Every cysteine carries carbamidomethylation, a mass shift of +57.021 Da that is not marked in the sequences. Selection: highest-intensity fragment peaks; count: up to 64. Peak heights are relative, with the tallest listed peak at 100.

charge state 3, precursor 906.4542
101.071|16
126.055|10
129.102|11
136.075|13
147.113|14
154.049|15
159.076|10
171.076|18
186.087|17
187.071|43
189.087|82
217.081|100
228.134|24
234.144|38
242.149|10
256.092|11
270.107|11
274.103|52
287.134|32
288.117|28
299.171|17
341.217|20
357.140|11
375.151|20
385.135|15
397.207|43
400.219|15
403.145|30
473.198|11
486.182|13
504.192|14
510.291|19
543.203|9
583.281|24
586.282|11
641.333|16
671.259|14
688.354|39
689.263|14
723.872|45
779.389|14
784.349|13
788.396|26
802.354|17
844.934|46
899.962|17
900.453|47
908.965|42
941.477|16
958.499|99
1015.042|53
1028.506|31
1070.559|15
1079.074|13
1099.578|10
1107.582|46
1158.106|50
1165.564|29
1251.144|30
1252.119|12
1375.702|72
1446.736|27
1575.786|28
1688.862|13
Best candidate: SEGETGQIVQIEAPIHSSNVMLYSK (0.99)
Elemental formula: C117H189N31O41S
Mass error: +1.1 ppm
Explained intensity: 93%
Backbone bonds with an ion: 20 of 24
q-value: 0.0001
Measured neutral mass: 2716.341 Da
Marked peaks: imm. Q at 101.071; y1-H2O at 129.102; imm. Y at 136.075; y1 at 147.113; TG internal at 159.076; GQ internal at 186.087; EG internal at 187.071; a2 at 189.087; b2 at 217.081; VQ internal at 228.134; y2 at 234.144; QI internal at 242.149; b3-H2O at 256.092; GET-H2O internal at 270.107; b3 at 274.103; TGQ internal at 287.134; GET internal at 288.117; GQI internal at 299.171; QIV internal at 341.217; a4 at 375.151; b4-H2O at 385.135; y3 at 397.207; TGQI internal at 400.219; b4 at 403.145; b5-H2O at 486.182; b5 at 504.192; y4 at 510.291; b6-H2O at 543.203; y10^2 at 583.281; y5 at 641.333; b7-H2O at 671.259; y12^2 at 688.354; y13^2 at 723.872; y14-H2O^2 at 779.389; b8-H2O at 784.349; y14^2 at 788.396; b8 at 802.354; y15^2 at 844.934; y16-H2O^2 at 899.962; prec-H2O^3 at 900.453; y16^2 at 908.965; y8 at 941.477; y17^2 at 958.499; y18^2 at 1015.042; y9 at 1028.506; y19-NH3^2 at 1070.559; y19^2 at 1079.074; y20^2 at 1107.582; y21^2 at 1158.106; y10 at 1165.564; y23^2 at 1251.144; y12 at 1375.702; y13 at 1446.736; y14 at 1575.786; y15 at 1688.862

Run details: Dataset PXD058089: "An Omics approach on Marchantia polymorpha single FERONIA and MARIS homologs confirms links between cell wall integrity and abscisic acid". The sample was prepared from Marchantia polymorpha. Conditions of this sample: run type: fraction series; material: thallus with rhizoids; pooled conditions: Tak-1, Tak-2, Mpfer-1, Mpmri-1; extract: strong cation exchange fractionation; fraction: SCX fraction 5. enzyme=trypsin. Mass spectrometer Q Exactive Plus, fragmentation HCD.